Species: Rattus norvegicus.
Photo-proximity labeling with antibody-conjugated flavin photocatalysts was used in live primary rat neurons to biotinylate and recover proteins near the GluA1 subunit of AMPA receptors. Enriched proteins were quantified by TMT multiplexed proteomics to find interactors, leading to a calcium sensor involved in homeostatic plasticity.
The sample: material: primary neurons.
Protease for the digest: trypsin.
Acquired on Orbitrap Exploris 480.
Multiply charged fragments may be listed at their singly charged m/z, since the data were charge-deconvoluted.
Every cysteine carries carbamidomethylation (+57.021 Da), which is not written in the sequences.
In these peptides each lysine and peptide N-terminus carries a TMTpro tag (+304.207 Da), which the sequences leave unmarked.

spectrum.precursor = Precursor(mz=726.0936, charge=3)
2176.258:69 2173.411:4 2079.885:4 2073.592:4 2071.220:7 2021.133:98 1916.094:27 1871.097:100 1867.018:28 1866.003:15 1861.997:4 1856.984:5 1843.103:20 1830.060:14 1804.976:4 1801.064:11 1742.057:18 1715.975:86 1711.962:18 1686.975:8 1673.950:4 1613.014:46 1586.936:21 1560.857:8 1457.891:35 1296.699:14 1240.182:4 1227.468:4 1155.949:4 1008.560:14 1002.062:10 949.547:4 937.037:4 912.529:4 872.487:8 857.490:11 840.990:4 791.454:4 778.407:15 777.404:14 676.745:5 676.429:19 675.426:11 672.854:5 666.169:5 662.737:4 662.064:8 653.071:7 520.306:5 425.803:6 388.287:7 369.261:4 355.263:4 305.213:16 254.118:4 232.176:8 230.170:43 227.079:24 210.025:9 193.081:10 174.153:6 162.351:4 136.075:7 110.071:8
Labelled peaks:
mz,ion
193.081,y2
369.261,b1(2+)
425.803,b2(2+)
1613.014,b6
1742.057,b7
1871.097,b8
2071.220,b10
1843.103,a8
2176.258,prec
305.213,intact tag
Candidate: KLNKTDEEISS
Reliability: high, 99%
Runners-up: n/a
Modifications: only the fixed ones
Chemical formula: C76[13C]21H165N17[15N]6O31
Bonds covered: 7 of 10
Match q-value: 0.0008
From protein: Syntaxin-binding protein 1 (Stxbp1, P61765)
Residues: 584-594
Organism: Rattus norvegicus
Measured neutral mass: 2175.259 Da
Residues the ladder does not order: N3-D6